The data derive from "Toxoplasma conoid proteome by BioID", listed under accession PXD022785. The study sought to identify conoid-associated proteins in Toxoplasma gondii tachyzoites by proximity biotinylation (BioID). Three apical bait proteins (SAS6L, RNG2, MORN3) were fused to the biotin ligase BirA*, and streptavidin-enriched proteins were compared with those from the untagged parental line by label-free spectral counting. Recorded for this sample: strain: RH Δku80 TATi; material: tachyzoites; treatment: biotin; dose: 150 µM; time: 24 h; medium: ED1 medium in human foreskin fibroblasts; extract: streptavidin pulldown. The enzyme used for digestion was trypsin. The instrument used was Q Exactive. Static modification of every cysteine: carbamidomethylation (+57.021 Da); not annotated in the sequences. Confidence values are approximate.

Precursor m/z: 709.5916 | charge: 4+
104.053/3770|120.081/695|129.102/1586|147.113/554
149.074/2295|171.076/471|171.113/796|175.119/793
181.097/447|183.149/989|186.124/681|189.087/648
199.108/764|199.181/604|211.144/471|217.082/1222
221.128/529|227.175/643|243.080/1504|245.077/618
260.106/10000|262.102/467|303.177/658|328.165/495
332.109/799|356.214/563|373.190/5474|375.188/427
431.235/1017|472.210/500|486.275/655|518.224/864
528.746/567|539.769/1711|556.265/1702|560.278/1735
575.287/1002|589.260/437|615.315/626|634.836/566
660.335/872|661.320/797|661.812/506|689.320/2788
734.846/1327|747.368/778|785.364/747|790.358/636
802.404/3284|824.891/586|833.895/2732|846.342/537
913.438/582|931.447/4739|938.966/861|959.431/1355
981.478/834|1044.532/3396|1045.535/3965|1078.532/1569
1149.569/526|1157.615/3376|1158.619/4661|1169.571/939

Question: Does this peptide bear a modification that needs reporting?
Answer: None to report.

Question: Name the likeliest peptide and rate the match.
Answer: TDDEEAGKIPLPTFGDAPPHSPEWTK, 99%

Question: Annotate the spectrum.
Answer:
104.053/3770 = ?|120.081/695 = imm(F)|129.102/1586 = y1-H2O|147.113/554 = y1
149.074/2295 = ?|171.076/471 = ?|171.113/796 = ?|175.119/793 = ?
181.097/447 = ?|183.149/989 = ?|186.124/681 = ?|189.087/648 = a2
199.108/764 = ?|199.181/604 = ?|211.144/471 = ?|217.082/1222 = b2
221.128/529 = ?|227.175/643 = ?|243.080/1504 = ?|245.077/618 = ?
260.106/10000 = ?|262.102/467 = ?|303.177/658 = ?|328.165/495 = ?
332.109/799 = b3|356.214/563 = ?|373.190/5474 = ?|375.188/427 = ?
431.235/1017 = ?|472.210/500 = ?|486.275/655 = ?|518.224/864 = int PTFGD
528.746/567 = b10 2+|539.769/1711 = y9 2+|556.265/1702 = y15 3+|560.278/1735 = ?
575.287/1002 = y10 2+|589.260/437 = int PTFGDA|615.315/626 = ?|634.836/566 = ?
660.335/872 = y5|661.320/797 = ?|661.812/506 = ?|689.320/2788 = ?
734.846/1327 = y13 2+|747.368/778 = y6|785.364/747 = y14 2+|790.358/636 = ?
802.404/3284 = ?|824.891/586 = y15-H2O 2+|833.895/2732 = y15 2+|846.342/537 = b8
913.438/582 = ?|931.447/4739 = ?|938.966/861 = y17 2+|959.431/1355 = b9
981.478/834 = y8|1044.532/3396 = ?|1045.535/3965 = ?|1078.532/1569 = y9
1149.569/526 = y10|1157.615/3376 = ?|1158.619/4661 = ?|1169.571/939 = b11

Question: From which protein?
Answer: Mucin, putative (BN1205_024730, B6KJG3), residues 390 to 415.

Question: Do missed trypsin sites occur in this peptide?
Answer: Yes, 1: after K8.